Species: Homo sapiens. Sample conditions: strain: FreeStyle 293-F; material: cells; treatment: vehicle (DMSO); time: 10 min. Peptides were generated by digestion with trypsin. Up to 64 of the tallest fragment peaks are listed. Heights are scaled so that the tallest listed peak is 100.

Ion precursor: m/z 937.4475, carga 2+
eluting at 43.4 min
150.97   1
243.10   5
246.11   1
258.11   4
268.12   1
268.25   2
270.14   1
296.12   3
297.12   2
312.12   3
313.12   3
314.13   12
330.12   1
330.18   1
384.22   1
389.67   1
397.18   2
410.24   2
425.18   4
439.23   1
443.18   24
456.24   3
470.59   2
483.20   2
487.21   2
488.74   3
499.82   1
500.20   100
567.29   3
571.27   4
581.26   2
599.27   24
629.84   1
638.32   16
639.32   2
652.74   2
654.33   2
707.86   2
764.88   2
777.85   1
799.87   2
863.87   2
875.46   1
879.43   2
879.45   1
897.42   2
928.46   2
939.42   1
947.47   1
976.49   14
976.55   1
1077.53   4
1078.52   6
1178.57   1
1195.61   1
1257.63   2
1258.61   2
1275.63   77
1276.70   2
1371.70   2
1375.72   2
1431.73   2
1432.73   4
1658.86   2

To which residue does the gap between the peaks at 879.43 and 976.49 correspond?
The step is 97.06; proline (P) has residue mass 97.05 and matches it.

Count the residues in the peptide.
Peptide length = 19 residues.

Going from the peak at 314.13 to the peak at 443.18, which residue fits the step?
The gap amounts to 129.05; the matching residue is glutamate (E) at residue mass 129.04.

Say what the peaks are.
| m/z | ion |
|---|---|
| 243.10 | b2 |
| 246.11 | internal GST |
| 258.11 | internal AEG |
| 296.12 | b3-H2O |
| 314.13 | b3 |
| 443.18 | b4 |
| 488.74 | y10^2 |
| 500.20 | b5 |
| 567.29 | y5 |
| 571.27 | a6 |
| 581.26 | b6-H2O |
| 599.27 | b6 |
| 638.32 | y13^2 |
| 654.33 | y6 |
| 707.86 | y15-NH3^2 |
| 879.43 | y9 |
| 928.46 | precursor-H2O^2 |
| 976.49 | y10 |
| 1077.53 | y11 |
| 1178.57 | y12 |
| 1257.63 | y13-H2O |
| 1258.61 | y13-NH3 |
| 1275.63 | y13 |
| 1431.73 | y15 |

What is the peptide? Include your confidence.
(ac)-AEAEGVPTTPGPASGSTFR
P(correct): 0.99
Next best: n/a

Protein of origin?
Reticulophagy regulator 3 (RETREG3, Q86VR2), residues 2 to 20.

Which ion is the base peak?
The peak at m/z 500.20 is assigned to b5, which represents the first 5 residues (AEAEG), charge 1+.